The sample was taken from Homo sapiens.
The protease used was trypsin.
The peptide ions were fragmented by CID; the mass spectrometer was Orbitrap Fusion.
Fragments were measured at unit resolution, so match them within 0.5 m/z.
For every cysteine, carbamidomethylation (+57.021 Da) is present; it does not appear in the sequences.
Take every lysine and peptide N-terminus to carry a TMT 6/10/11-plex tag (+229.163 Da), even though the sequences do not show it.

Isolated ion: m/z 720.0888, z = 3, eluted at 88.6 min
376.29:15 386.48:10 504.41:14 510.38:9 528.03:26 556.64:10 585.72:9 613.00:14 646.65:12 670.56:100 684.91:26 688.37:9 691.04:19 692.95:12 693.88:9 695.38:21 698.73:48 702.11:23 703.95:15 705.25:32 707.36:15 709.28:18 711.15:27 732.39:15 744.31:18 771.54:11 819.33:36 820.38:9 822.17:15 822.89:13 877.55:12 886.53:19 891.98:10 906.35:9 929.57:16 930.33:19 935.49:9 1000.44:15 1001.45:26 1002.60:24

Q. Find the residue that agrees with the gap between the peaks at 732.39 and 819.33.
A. Between the peaks lies a gap of 86.94, matching serine (S), for which the residue mass is 87.03.

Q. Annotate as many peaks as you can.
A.
376.29,y1 +K
504.41,y3 +GA
732.39,y5 +PM
819.33,y6 +S
771.54,b3 +LAK
528.03,b6(2+) +PGE
556.64,b7(2+) +G
613.00,b8(2+) +L
670.56,b9(2+) +D
891.98,b14(2+)
386.48,b3(2+) or a2
820.38,y6 13C

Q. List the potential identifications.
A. LAKPGEGLDSPMGAK
Estimated confidence: 99%
Competing matches: -

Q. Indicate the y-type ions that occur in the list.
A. y1, y3, y5 and y6.

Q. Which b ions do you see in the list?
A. b3, b6, b7, b8, b9 and b14.